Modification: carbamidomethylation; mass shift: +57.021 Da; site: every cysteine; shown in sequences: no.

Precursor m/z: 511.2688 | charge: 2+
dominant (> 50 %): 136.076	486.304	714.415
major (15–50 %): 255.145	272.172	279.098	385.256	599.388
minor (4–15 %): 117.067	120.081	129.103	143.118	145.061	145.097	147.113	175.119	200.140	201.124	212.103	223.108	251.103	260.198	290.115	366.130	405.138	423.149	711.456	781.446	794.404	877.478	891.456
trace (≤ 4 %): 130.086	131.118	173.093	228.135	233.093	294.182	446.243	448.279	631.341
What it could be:
1) GSYDITLPR (0.99)
Modified residues: none | Theoretical neutral mass: 1020.5240 Da | Precursor mass error: -0.9 ppm | Explained intensity: 81% | From protein: Radical SAM-family protein (CD630_27490, Q183I6) | Protein positions: 229-237 | Neutral mass: 1020.523 Da | Stretches of unproven order: G1-S2
Annotated peaks: 136.08 (imm. Y), 486.30 (y4), 714.42 (y6), 599.39 (y5), 272.17 (y2), 279.10 (internal YD), 255.15 (y2-NH3), 385.26 (y3), 877.48 (y7), 290.12 (b3-H2O), 175.12 (y1), 251.10 (internal SY), 423.15 (b4), 223.11 (internal SY-CO), 145.06 (b2), 117.07 (a2), 405.14 (b4-H2O), 366.13 (internal SYD), 233.09 (internal SY-H2O)

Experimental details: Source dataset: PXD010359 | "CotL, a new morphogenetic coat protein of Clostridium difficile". Biological source: Clostridioides difficile 630. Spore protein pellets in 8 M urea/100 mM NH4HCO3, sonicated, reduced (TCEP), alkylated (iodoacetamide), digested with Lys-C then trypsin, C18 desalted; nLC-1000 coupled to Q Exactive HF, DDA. The sample: strain: 630; material: spores; extract: total spore proteins, urea 8 M. Proteins were digested with trypsin. The spectra come from Q Exactive HF, and fragmentation was by HCD.